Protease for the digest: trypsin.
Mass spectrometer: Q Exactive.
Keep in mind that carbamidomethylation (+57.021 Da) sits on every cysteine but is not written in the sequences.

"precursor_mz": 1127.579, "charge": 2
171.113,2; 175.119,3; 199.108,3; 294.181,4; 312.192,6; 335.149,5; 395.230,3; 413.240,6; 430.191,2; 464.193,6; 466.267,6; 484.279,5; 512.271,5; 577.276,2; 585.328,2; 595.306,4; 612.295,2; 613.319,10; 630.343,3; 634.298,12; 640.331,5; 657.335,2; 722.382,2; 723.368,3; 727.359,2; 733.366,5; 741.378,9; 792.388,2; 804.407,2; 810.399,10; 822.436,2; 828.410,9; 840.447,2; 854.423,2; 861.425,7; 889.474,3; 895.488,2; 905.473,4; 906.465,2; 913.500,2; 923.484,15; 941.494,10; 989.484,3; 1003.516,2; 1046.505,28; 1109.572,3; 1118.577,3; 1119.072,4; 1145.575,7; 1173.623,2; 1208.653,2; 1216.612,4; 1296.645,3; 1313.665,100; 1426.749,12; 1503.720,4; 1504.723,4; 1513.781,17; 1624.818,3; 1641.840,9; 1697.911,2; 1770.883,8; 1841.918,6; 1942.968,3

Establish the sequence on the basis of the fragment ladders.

Neutral precursor mass: 2253.143 Da, from m/z 1127.579 at charge 2+.

From the C-terminus, the y series, with water plus one proton (19.018) as its origin:
y1 175.119: +156.101 = R
y2 335.149: +160.030 = C(+57.02)
y3 464.193: +129.044 = E
y4 577.276: +113.083 = L/I
y5 634.298: +57.022 = G
y6 733.366: +99.068 = V
y7 804.407: +71.041 = A
y8 861.425: +57.018 = G
y9 989.484: +128.059 = Q
y10 1046.505: +57.021 = G
y11 1145.575: +99.070 = V
y12 1216.612: +71.037 = A
y13 1313.665: +97.053 = P
y14 1426.749: +113.084 = L/I
y15 1513.781: +87.032 = S
y16 1641.840: +128.059 = Q
y17 1770.883: +129.043 = E
y18 1841.918: +71.035 = A
y19 1942.968: +101.050 = T
From the last y ion to the intact peptide (MH+): 311.18 = a gap that this step does not resolve

b series | from N-terminus | start H+ (1.007):
b2 199.108: +198.101 = possibly P + T
b3 312.192: +113.084 = L/I
b4 413.240: +101.048 = T
b5 484.279: +71.039 = A
b6 613.319: +129.040 = E
b7 741.378: +128.059 = Q
b8 828.410: +87.032 = S
b9 941.494: +113.084 = L/I
b? 1208.653: +267.159 = a gap that this step does not resolve

Putting the steps together: [gap 198.101]LTAEQSLPAVGQGAVGLECR. This is not a full sequence. Leu and Ile weigh the same, so both are written L.

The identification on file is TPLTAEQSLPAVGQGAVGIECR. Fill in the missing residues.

TP weighs 198.100, for the gap of 198.101.
Its calculated mass is 2253.142 Da, and the precursor gives 2253.143.

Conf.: 0.99
Explained peaks:
a2: 171.113
y1: 175.119
b2: 199.108
b3-H2O: 294.181
b3: 312.192
y2: 335.149
b4-H2O: 395.230
b4: 413.240
TAEQ internal: 430.191
y3: 464.193
b5-H2O: 466.267
b5: 484.279
PLTAE internal: 512.271
y4: 577.276
a6: 585.328
b6-H2O: 595.306
b6: 613.319
y5: 634.298
PLTAEQ internal: 640.331
y13++: 657.335
b7-H2O: 723.368
y6: 733.366
b7: 741.378
y7: 804.407
b8-H2O: 810.399
b8: 828.410
y8: 861.425
a9: 913.500
b9-H2O: 923.484
b9: 941.494
y9: 989.484
y10: 1046.505
prec-H2O++: 1118.577
prec-NH3++: 1119.072
y11: 1145.575
b12: 1208.653
y12: 1216.612
y13-NH3: 1296.645
y13: 1313.665
y14: 1426.749
y15: 1513.781
y16-NH3: 1624.818
y16: 1641.840
y17: 1770.883
y18: 1841.918
y19: 1942.968